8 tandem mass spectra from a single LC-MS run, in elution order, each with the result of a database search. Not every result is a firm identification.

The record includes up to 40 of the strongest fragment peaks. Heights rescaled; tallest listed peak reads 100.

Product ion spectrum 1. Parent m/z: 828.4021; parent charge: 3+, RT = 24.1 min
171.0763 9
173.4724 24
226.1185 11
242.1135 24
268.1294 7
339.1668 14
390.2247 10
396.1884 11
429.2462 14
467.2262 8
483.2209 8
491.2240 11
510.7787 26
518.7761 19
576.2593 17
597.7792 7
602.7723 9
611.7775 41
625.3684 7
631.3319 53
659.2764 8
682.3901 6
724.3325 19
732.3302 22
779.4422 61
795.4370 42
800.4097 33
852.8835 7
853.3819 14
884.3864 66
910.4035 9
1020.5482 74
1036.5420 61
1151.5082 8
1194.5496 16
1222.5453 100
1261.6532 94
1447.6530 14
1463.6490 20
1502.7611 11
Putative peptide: unknown

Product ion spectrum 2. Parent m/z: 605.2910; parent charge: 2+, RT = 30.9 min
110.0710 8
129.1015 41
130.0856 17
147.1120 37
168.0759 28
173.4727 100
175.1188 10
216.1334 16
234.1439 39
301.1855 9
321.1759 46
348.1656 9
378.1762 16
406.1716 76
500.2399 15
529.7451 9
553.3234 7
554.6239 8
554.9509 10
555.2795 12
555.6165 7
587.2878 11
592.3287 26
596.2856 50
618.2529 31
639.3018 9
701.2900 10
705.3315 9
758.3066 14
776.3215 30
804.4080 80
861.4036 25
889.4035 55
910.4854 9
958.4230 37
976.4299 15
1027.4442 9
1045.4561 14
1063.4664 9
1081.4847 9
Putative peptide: none found

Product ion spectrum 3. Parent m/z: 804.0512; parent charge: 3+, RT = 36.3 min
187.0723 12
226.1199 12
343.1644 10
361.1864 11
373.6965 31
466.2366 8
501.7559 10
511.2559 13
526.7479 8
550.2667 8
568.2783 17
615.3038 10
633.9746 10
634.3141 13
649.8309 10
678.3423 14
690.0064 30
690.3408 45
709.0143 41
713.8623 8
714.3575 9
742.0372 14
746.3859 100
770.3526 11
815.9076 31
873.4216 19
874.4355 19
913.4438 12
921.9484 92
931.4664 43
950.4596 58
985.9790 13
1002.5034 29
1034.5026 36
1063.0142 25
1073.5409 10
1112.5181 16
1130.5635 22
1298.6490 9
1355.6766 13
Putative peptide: no confident match

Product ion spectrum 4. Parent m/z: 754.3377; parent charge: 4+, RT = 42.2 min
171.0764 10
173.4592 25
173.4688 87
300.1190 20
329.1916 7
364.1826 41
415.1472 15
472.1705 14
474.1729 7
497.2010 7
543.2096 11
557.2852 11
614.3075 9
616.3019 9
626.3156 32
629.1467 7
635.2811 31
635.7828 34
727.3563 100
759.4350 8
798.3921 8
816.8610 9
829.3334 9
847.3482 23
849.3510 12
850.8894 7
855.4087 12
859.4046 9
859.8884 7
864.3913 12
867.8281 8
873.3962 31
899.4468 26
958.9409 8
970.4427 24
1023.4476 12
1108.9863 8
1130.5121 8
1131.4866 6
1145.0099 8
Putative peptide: no confident match

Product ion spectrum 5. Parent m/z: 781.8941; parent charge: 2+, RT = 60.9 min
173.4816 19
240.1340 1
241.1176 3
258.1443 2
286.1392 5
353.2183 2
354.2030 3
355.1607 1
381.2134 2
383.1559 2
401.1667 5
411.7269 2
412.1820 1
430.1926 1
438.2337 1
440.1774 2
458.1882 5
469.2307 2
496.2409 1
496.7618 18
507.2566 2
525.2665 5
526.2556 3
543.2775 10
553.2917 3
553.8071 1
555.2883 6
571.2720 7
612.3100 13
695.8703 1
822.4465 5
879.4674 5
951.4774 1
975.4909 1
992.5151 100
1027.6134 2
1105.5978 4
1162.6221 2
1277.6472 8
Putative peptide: no reliable match

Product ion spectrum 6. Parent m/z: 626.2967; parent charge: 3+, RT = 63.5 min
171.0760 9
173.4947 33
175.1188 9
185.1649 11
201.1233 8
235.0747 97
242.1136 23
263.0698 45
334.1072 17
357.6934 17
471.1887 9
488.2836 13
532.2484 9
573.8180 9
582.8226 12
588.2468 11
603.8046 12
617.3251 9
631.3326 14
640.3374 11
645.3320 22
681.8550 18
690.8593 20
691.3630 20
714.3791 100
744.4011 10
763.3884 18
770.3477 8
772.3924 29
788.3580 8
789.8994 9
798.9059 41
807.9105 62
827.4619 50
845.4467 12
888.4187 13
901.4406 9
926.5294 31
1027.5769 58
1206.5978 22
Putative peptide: no reliable match

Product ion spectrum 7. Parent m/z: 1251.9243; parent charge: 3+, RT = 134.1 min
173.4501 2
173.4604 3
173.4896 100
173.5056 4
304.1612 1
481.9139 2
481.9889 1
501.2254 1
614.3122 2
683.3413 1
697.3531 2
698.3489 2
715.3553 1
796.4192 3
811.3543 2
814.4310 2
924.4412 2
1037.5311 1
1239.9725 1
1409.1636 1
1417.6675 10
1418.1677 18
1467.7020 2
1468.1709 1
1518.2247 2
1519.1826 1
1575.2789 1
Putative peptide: not identified

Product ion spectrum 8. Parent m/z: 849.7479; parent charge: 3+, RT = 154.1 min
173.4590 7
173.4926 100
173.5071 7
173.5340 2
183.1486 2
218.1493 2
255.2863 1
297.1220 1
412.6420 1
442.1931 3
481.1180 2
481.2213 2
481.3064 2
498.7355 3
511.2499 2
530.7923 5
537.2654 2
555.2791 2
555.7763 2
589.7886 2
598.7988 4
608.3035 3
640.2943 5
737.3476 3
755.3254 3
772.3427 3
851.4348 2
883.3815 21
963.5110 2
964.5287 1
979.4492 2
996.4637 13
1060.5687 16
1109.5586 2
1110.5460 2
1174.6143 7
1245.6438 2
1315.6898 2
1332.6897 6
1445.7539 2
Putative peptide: unidentified

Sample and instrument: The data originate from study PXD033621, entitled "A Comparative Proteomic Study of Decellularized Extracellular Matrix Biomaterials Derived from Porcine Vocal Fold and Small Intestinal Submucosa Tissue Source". Taxonomy: Sus scrofa. Experimental condition: material: vocal fold; treatment: native (not decellularized). The peptides come from proteins digested with trypsin. Mass spectrometer: Orbitrap Fusion.